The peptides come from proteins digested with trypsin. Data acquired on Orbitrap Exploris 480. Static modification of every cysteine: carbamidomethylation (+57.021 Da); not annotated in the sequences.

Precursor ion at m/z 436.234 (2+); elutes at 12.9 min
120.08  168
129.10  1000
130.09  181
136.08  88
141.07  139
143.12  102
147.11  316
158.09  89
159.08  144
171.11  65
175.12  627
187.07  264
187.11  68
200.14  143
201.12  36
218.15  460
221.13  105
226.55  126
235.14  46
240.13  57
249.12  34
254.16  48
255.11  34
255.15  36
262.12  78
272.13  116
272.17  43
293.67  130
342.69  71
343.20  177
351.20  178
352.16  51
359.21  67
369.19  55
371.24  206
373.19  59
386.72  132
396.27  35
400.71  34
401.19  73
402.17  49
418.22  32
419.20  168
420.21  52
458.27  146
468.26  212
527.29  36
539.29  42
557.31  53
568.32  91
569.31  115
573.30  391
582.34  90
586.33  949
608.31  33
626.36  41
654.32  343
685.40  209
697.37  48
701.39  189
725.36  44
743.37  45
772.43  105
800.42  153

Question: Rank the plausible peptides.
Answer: ADVPRDAK (confident, 99%)

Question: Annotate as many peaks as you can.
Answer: 129.10 y1-H2O, 586.33 y5, 218.15 y2, 654.32 b6, 147.11 y1, 187.07 b2, 468.26 int(DVPR), 685.40 y6, 130.09 y1-NH3, 343.20 y6 2+, 800.42 y7, 159.08 a2, 200.14 y2-H2O, 293.67 y5 2+, 569.31 y5-NH3, 568.32 y5-H2O, 369.19 int(PRD), 725.36 b7, 539.29 b5, 201.12 y2-NH3, 400.71 y7 2+

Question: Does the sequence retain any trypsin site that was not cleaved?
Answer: The peptide has 1, after R5.

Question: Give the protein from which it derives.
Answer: Pyruvate, phosphate dikinase (Ferpe_0884, H9UBV4), residues 546 to 553.

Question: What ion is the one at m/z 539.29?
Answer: The ion b5 accounts for m/z 539.29: the first 5 residues (ADVPR), charge 1+.